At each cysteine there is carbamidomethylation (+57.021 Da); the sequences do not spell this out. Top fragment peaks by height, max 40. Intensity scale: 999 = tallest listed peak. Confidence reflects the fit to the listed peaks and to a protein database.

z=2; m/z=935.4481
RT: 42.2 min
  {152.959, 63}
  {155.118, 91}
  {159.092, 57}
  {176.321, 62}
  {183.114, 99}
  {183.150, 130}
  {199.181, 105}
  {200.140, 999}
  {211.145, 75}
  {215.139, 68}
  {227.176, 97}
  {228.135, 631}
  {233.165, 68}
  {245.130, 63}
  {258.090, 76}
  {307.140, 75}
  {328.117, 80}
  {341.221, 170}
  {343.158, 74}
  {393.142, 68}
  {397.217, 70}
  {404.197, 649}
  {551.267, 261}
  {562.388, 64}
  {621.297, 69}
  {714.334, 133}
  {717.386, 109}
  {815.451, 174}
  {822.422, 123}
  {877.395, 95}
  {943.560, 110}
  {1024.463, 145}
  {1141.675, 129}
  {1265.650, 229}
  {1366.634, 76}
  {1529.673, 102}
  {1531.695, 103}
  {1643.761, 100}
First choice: NIIYNDIFYYFPCK, 99%
Chemical formula: C91H124N18O23S; Share of listed intensity explained: 64%; Bond coverage: 9 of 13; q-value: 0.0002; Precursor neutral mass: 1868.882 Da; Stretches of unproven order: N1-I2, N5-I7, C13-K14
Ions assigned: [(199.181, "int(II-CO)"), (200.140, "a2"), (227.176, "int(II)"), (228.135, "b2"), (245.130, "int(FP)"), (258.090, "int(PC)"), (307.140, "y2"), (341.221, "b3"), (393.142, "int(YND)"), (404.197, "y3"), (551.267, "y4"), (714.334, "y5"), (877.395, "y6"), (1024.463, "y7"), (1366.634, "y10"), (1529.673, "y11")]

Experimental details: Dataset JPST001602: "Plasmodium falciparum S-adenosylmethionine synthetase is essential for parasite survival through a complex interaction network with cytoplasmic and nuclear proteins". Experimental condition: organism: Plasmodium falciparum; strain: NF54; extract: streptavidin pull-down of biotinylated proteins; method: nanoLC-MS/MS Orbitrap Exploris 480 DDA positive mode. Digest: trypsin. Fragment ions were generated by HCD.